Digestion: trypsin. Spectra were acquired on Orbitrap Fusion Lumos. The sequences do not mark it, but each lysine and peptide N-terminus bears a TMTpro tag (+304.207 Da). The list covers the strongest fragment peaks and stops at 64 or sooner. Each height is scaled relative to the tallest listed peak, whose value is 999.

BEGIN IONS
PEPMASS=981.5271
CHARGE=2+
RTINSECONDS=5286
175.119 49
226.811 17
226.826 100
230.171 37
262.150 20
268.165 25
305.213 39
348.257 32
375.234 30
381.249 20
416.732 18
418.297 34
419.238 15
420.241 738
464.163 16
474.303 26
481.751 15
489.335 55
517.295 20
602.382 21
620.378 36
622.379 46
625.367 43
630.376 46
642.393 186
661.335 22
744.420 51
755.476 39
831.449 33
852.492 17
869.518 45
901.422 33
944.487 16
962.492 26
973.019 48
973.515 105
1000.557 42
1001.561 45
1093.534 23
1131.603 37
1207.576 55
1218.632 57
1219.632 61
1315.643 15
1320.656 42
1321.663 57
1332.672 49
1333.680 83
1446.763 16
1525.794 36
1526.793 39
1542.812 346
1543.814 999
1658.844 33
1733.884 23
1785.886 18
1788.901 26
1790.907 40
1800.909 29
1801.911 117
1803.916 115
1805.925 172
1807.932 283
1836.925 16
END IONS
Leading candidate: DPLNSMMNIPAVLSR
Probability: 99%
Formula: C78[13C]7H145N21[15N]2O25S2
Mass error: -0.1 ppm
Cleavages seen: 13 of 14
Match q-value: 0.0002
Neutral mass: 1961.040 Da
Order taken from the database: P10-A11
Fragment assignments: 420.241 (b1), 1542.812 (y14), 642.393 (y6), 973.515 (parent-NH3 2+ isotope), 1219.632 (y11 isotope), 1321.663 (b9 isotope), 1218.632 (y11), 1207.576 (b8), 744.420 (b4), 1332.672 (y12), 175.119 (y1), 973.019 (parent-NH3 2+), 630.376 (b3), 1001.561 (y9 isotope), 869.518 (y8), 625.367 (y6-NH3), 1000.557 (y9), 1320.656 (b9), 755.476 (y7), 1526.793 (y14-NH3 isotope), 305.213 (whole tag), 1131.603 (y10), 1525.794 (y14-NH3), 831.449 (b5), 375.234 (y3), 962.492 (b6), 474.303 (y4), 268.165 (int. PAV), 1093.534 (b7), 602.382 (a3), 517.295 (b2), 262.150 (y2), 381.249 (int. IPAV), 852.492 (y8-NH3), 464.163 (int. NSMM), 944.487 (b6-H2O), 1315.643 (y12-NH3)